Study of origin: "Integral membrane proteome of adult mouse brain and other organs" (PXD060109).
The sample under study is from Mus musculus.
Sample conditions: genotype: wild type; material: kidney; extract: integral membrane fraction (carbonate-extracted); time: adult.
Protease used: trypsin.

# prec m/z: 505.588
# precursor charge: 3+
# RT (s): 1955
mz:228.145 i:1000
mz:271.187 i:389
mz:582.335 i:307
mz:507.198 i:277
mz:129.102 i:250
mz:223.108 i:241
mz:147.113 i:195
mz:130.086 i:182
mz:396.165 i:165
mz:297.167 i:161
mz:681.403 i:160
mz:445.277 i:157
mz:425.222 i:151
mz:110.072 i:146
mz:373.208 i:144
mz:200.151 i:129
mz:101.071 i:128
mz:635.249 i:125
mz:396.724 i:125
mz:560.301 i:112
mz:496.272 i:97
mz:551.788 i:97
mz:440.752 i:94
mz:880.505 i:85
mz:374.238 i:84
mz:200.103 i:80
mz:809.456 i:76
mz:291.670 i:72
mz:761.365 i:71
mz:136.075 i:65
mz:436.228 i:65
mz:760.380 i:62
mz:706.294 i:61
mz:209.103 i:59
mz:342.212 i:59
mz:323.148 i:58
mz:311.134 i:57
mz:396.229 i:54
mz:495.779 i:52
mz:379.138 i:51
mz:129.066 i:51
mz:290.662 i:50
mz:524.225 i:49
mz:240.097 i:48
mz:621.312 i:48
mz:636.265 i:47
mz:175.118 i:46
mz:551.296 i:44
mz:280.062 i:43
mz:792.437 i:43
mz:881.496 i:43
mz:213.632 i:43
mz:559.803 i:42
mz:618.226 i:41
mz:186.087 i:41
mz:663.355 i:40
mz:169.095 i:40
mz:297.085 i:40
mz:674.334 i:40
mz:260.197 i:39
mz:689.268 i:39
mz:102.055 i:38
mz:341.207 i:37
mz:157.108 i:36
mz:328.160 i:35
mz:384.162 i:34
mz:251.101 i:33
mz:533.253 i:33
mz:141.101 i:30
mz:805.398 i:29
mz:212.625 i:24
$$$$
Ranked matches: {"RAC[+47.9847]QQAQVHANLK": "probable"}
PTMs: trioxidation on C3 | Calculated monoisotopic mass: 1513.7420 Da | Matched intensity: 63% | Species: Mus musculus | Residues whose order the peaks leave open: R1-A2
Marked peaks: b2 at 228.145; y5 at 582.335; b4 at 507.198; y1-H2O at 129.102; y1 at 147.113; y1-NH3 at 130.086; y6 at 681.403; y4 at 445.277; immonium H at 110.072; a2 at 200.151; immonium Q at 101.071; b5 at 635.249; y7-NH3(2+) at 396.724; y10-NH3(2+) at 560.301; y9-NH3(2+) at 496.272; y8(2+) at 440.752; y8 at 880.505; y3 at 374.238; int QA at 200.103; y7 at 809.456; y5(2+) at 291.670; int AQVH at 436.228; b6 at 706.294; int HA at 209.103; int HAN at 323.148; b3 at 379.138; int C[+47.9847]Q at 280.062; y7-NH3 at 792.437; b5-NH3 at 618.226; int AN at 186.087; y2 at 260.197; b6-NH3 at 689.268; y6(2+) at 341.207; int QQA at 328.160